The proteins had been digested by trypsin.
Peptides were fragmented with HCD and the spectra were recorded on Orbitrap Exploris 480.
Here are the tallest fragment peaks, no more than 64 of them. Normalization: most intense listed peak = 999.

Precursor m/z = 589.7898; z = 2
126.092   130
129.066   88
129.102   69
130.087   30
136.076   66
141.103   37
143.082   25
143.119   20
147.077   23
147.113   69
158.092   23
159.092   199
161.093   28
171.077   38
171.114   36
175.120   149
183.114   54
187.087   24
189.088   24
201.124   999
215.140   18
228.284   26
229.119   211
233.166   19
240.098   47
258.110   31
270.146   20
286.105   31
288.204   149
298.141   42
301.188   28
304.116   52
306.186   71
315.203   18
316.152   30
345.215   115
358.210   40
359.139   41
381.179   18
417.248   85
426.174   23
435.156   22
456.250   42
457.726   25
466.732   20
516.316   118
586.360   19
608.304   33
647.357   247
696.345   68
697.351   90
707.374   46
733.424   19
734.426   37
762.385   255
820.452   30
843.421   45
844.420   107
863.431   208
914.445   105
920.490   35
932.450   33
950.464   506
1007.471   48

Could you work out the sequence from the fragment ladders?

The 2+ precursor at m/z 589.7898 corresponds to a neutral mass of 1177.565 Da.

y ions read from the C-terminal end; the starting point is water plus a proton (19.018):
y1 175.120: +156.102 = R
y2 288.204: +113.084 = L/I
y3 417.248: +129.044 = E
y4 516.316: +99.068 = V
y5 647.357: +131.041 = M
y6 762.385: +115.028 = D
y7 863.431: +101.046 = T
y8 950.464: +87.033 = S
From the end of the y ladder to the whole peptide (MH+): 228.11 = tentatively D + L/I, or E + V, or M + P, order unknown

For the b series, read from the N-terminus and start from a proton (1.007):
b2 229.119: +228.112 = tentatively D + L/I, or E + V, or M + P, order unknown
b3 316.152: +87.033 = S

Sequence with mass gaps: [gap 228.112]STDMVELR. I and L are not distinguished.

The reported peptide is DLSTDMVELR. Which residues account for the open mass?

228.112: DL, 228.111 by calculation
Total: 1177.565 Da calculated, 1177.565 Da from the precursor.

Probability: 99%
Ion assignments: 175.120 [y1]; 288.204 [y2]; 417.248 [y3]; 516.316 [y4]; 647.357 [y5]; 762.385 [y6]; 863.431 [y7]; 950.464 [y8]; 229.119 [b2]; 316.152 [b3]; 158.092 [y1-NH3]; 932.450 [y8-H2O]; 466.732 [y8-H2O^2]; 298.141 [b3-H2O]; 201.124 [a2]; 161.093 [int. ST-CO]; 171.077 [int. ST-H2O]; 189.088 [int. ST]; 286.105 [int. STD-H2O]; 304.116 [int. STD]; 435.156 [int. STDM]